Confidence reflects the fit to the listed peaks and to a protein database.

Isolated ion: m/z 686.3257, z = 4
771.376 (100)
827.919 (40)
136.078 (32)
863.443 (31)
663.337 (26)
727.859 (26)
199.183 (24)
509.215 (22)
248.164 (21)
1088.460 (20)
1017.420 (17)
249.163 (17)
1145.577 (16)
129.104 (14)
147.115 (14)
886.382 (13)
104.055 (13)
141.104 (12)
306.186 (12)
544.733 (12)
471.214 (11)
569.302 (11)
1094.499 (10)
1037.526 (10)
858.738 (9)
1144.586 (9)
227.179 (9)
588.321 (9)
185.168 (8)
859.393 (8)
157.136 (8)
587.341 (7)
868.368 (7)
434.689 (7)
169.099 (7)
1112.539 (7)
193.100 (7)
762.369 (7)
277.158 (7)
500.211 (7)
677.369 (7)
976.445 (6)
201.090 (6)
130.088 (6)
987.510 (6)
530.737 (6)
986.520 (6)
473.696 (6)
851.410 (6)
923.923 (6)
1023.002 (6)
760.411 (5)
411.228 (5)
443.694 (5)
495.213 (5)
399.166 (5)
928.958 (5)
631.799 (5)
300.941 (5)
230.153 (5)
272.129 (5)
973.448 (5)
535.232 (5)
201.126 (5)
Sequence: APGGDHYSTMALSEGRPPAYDSAYTK - secure, 99%
Modifications: none
Chemical formula: C119H176N32O41S
Calculated monoisotopic mass: 2741.2391 Da
Error: +12.6 ppm
Matched intensity: 66%
Peak annotations:
  771.376 y14++
  827.919 y15++
  136.078 imm Y
  863.443 y16++
  663.337 y12++
  727.859 y13++
  509.215 b10++
  248.164 y2
  1088.460 b11
  1017.420 b10
  129.104 y1-H2O
  147.115 y1
  886.382 b9
  104.055 imm M
  141.104 a2
  544.733 b11++
  569.302 y5
  858.738 y24+++
  868.368 b9-H2O
  434.689 b9-H2O++
  169.099 b2
  1112.539 y10
  762.369 y14-H2O++
  500.211 b10-H2O++
  130.088 y1-NH3
  1023.002 y19++
  411.228 y3
  443.694 b9++
  928.958 y17++
  230.153 y2-H2O
  535.232 b6
  201.126 int(LS)

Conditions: The sample: material: bacterial cells; medium: meat simulation medium; time: exponential growth phase. Protease used: trypsin. Run on Q Exactive HF-X, fragmented with HCD.